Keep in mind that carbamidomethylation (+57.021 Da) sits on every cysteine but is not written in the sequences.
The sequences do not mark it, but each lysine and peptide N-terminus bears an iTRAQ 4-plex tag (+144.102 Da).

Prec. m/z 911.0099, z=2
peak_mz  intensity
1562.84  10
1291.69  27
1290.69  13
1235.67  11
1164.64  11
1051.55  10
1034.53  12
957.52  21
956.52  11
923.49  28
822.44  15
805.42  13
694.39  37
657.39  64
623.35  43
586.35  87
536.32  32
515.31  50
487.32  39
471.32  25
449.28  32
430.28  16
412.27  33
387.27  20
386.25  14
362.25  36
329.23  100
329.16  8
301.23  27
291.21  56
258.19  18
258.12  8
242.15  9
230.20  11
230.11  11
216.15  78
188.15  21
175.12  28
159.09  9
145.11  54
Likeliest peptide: AIWAALQTQASSSAK
Reliability: 99%
Not ruled out: none found
Molecular formula: C75[13C]6H133N21[15N]2O24 | Theoretical neutral mass: 1820.0036 Da | Explained intensity: 79% | Cleavages seen: 14 of 14 | Taxon: Mus musculus | Neutral mass: 1820.005 Da | Stretches of unproven order: none
Labelled peaks:
145.11: whole tag
159.09: imm. W
188.15: a1
216.15: b1
230.11: internal-QT
242.15: internal-LQ
258.12: internal-WA
291.21: y1
301.23: a2
329.16: internal-WAA
329.23: b2
362.25: y2
449.28: y3
487.32: a3
515.31: b3
536.32: y4
586.35: b4
623.35: y5
657.39: b5
694.39: y6
805.42: y7-17
822.44: y7
923.49: y8
1034.53: y9-17
1051.55: y9
1164.64: y10
1235.67: y11

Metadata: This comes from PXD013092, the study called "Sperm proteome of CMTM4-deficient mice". Derived from Mus musculus. Experimental condition: material: sperm; itraq mix: Cmtm4 knockout and wild type. Proteins were proteolysed with trypsin. Instrument: Q Exactive.